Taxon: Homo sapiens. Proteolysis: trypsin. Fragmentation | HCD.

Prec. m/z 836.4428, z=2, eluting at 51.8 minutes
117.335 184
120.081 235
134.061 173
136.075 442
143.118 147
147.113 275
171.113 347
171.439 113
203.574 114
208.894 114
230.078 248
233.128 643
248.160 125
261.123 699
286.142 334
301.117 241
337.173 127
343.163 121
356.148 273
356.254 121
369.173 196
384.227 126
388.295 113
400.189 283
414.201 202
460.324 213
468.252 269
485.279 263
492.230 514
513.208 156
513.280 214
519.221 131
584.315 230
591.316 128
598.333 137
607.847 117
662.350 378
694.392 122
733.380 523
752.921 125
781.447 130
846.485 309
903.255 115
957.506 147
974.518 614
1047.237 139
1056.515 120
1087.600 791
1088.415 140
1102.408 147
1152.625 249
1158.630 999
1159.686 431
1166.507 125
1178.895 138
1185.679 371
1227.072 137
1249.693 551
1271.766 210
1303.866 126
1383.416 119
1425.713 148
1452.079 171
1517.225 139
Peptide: VADNLAIQLAAVTEDK picked at isotope +1
How sure: 0.55
Runners-up: VADN(deam)LAIQLAAVTEDK 0.35
Either deamidation, or the instrument picked a heavier isotope.
Source protein: Interleukin enhancer-binding factor 3 (ILF3, Q12906); Location: 128-143
Annotation, taking the likeliest candidate:
- y1, 147.113
- y4, 492.230
- y7, 733.380
- y9, 974.518
- y10, 1087.600
- y11, 1158.630
- b2, 171.113
- b3, 286.142
- b4, 400.189
- b6, 584.315
- y9-NH3, 957.506
- a2, 143.118
- internal-ADN, 301.117
- internal-DNL, 343.163
- internal-QLAA, 384.227
- internal-ADNL, 414.201